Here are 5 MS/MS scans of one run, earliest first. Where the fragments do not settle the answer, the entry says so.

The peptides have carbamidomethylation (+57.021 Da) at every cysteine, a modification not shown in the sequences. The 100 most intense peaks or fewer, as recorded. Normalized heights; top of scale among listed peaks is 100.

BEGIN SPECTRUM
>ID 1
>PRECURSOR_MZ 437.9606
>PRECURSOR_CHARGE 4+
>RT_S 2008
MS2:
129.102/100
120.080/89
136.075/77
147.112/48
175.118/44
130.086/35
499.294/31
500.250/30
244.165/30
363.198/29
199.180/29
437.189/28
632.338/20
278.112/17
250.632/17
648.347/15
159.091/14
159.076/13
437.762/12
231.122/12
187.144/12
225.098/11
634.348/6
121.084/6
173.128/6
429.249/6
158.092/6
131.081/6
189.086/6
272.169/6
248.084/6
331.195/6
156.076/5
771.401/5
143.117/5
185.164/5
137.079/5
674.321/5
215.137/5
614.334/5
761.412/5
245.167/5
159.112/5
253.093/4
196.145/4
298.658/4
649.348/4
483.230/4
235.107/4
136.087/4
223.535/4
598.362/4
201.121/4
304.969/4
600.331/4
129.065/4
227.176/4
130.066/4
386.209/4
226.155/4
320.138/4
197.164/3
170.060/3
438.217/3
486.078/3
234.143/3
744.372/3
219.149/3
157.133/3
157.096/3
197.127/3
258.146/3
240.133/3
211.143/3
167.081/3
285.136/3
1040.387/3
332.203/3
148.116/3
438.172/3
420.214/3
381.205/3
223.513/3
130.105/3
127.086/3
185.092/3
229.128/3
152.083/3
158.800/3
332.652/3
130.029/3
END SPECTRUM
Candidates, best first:
1. KSEDSHFFSAIHSTR (prob. 0.40)
Assignments:
- 120.08: F immonium
- 121.08: F immonium 13C
- 158.09: y1-NH3+
- 175.12: y1+
- 250.63: y4++
- 298.66: y5-NH3++
- 363.20: y3+
- 386.21: y7++
- 483.23: y4-NH3+
- 500.25: y4+
- 771.40: y7+

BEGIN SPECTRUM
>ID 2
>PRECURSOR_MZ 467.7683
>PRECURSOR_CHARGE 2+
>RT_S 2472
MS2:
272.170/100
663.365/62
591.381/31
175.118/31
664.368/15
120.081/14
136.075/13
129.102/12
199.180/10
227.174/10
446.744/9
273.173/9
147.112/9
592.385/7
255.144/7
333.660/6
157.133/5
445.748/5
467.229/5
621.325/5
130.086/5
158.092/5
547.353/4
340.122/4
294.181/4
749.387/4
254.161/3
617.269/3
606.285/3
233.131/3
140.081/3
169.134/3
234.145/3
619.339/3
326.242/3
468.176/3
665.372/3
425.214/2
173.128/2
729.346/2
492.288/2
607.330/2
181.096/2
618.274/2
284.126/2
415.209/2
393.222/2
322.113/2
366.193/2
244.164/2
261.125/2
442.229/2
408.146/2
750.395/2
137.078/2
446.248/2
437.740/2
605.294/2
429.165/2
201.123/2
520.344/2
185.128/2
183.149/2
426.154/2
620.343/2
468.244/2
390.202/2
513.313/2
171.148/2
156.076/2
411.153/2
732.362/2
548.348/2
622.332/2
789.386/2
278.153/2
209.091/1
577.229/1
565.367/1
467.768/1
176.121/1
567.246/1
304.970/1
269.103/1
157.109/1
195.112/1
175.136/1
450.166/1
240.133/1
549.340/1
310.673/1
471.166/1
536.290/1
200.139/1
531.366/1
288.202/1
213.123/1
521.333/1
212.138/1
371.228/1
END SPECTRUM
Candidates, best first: no peptide assigned

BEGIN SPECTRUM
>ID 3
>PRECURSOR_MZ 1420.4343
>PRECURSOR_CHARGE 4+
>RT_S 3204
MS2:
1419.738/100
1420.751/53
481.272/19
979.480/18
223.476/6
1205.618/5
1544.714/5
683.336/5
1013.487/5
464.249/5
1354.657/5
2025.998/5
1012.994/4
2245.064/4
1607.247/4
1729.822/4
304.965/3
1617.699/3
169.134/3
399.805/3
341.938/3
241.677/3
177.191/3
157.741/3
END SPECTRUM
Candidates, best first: not identified

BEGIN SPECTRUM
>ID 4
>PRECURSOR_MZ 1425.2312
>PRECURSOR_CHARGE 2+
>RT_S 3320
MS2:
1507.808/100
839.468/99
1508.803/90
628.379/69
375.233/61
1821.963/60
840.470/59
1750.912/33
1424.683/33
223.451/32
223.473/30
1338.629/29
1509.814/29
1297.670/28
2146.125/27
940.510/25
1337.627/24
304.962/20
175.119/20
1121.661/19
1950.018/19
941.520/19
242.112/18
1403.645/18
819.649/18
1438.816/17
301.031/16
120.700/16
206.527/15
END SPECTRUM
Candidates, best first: no reliable match

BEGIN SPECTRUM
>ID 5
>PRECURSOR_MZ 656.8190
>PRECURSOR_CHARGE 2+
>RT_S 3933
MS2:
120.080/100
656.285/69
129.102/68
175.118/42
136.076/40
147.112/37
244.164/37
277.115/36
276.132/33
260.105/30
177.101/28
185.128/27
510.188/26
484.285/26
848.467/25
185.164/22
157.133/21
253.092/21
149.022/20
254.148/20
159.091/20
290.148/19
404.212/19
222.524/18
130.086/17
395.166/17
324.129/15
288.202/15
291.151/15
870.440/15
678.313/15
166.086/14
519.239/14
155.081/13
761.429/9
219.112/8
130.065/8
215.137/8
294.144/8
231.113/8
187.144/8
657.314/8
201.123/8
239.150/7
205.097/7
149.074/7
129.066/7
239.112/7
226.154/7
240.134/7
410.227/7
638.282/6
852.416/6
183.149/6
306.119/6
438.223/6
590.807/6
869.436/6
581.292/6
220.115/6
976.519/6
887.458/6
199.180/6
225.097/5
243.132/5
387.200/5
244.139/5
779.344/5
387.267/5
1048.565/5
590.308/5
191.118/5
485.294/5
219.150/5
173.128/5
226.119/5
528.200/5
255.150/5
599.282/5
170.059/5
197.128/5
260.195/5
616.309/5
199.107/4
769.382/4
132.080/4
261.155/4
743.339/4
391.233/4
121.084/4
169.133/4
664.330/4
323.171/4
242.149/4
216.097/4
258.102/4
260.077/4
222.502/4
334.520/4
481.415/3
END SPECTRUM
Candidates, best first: unassigned

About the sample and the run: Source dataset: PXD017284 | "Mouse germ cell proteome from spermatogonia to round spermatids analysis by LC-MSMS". The material is from Mus musculus. Sample details: material: male germ cells; fraction: fraction 3. Digested with trypsin. Measured on Q Exactive HF (HCD).